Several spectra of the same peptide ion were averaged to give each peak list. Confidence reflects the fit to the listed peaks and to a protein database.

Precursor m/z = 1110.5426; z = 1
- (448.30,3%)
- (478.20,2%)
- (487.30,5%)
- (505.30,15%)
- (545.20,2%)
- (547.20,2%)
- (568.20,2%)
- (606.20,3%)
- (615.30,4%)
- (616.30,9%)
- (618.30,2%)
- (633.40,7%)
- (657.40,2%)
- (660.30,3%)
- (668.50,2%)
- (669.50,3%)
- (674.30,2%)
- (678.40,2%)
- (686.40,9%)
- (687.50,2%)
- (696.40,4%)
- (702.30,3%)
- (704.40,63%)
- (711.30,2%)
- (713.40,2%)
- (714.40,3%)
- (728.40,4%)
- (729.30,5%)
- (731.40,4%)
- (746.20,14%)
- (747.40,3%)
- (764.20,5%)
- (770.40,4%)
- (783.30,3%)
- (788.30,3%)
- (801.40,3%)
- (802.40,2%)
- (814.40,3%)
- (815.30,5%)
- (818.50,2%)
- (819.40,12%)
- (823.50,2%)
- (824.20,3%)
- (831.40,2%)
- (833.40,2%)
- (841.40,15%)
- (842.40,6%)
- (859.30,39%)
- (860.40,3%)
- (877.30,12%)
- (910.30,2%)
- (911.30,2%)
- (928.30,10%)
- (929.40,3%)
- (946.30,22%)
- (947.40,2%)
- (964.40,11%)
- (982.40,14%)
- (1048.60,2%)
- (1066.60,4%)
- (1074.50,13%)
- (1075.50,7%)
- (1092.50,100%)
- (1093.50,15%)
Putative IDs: {"GAYDAQGTLSK": "high"}
Cleavages seen: 5 of 10
Source protein: Myelin basic protein (Mbp, P02688)
Residues: 167-177
Protein's organism: Rattus norvegicus
Marked peaks:
precursor-H2O 1092.50
y_7 704.40
b_9-H2O 859.30
b_10-H2O 946.30
y_5 505.30
b_8-H2O 746.20
y_9 982.40
b_9 877.30
y_8 819.40
b_10 or y_9-H2O 964.40
y_7-H2O 686.40
y_6-NH3 616.30
b_9-H2O iso1 860.40
y_7-H2O iso1 687.50

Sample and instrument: Biological source: Rattus norvegicus. Precursor fragmentation: CID. MS2 resolution: low (0.5 m/z tolerance).